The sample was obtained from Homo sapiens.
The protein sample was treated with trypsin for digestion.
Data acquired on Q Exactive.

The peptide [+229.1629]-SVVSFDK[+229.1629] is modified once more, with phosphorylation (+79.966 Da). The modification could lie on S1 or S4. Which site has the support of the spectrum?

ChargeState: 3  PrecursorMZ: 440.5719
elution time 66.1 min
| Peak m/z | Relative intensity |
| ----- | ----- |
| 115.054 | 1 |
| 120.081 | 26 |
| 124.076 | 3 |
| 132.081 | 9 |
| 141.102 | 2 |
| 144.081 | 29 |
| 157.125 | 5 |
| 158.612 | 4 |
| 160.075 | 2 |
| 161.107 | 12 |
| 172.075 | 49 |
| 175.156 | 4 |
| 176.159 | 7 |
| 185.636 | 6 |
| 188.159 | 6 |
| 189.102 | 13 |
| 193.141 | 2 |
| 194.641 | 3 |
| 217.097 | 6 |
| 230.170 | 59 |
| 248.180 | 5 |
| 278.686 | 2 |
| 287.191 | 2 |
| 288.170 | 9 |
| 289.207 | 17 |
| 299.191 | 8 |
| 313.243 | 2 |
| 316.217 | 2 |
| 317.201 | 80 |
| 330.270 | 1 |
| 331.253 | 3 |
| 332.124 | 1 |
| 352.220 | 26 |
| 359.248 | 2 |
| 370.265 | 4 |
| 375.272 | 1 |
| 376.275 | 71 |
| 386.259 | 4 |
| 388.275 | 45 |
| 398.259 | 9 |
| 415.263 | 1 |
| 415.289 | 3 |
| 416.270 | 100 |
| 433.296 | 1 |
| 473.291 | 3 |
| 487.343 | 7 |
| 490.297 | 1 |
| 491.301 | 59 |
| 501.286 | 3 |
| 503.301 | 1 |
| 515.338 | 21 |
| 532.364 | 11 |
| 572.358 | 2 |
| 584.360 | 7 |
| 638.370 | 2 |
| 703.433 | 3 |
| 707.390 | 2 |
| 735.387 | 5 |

b1 at 317.201, b2 at 416.270 and b3 at 515.338 can be explained by S4 but not by S1. The modification is on S4: [+229.1629]-SVVS[+79.9663]FDK[+229.1629].

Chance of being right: 99%
Annotated peaks:
376.275  y1
491.301  y2
638.370  y3
317.201  b1
416.270  b2
515.338  b3
359.248  y1-NH3
473.291  y2-H2O
707.390  y4-H3PO4
398.259  b2-H2O
584.360  b4-H3PO4
289.207  a1
388.275  a2
487.343  a3
120.081  imm(F)
230.170  intact tag